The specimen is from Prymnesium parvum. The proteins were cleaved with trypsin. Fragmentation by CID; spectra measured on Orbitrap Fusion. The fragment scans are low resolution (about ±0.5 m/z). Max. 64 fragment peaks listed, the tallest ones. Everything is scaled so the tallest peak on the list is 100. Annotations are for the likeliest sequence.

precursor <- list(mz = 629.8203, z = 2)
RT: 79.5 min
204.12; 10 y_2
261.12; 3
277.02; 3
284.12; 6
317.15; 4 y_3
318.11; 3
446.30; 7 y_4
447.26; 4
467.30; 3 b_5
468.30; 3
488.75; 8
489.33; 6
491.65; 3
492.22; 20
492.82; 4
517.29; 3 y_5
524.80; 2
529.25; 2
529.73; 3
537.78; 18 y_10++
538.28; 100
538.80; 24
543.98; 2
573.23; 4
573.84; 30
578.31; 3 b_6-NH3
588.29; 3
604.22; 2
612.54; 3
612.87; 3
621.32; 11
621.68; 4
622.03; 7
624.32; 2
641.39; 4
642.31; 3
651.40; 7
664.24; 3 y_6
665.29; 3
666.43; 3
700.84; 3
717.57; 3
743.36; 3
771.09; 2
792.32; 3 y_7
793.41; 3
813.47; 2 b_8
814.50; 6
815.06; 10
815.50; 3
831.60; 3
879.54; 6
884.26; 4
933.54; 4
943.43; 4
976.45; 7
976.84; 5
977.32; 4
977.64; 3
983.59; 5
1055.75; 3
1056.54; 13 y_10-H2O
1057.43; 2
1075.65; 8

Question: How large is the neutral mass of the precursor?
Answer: 1257.626 Da. Working: subtract the proton mass 1.00728 from the m/z, then multiply by 2.

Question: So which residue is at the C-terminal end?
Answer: Lysine (K).

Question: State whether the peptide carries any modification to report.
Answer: Yep: acetylation on the N-terminus.

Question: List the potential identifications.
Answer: [+42.0106]-AAPNAQFAEIGK
Estimated probability: 0.99

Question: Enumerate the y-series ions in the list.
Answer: y2, y3, y4, y5, y6, y7 and y10.

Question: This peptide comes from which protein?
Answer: Nuclear transport factor 2 (AB1Y20_000913, A0AB34K9D5), residues 2 to 13.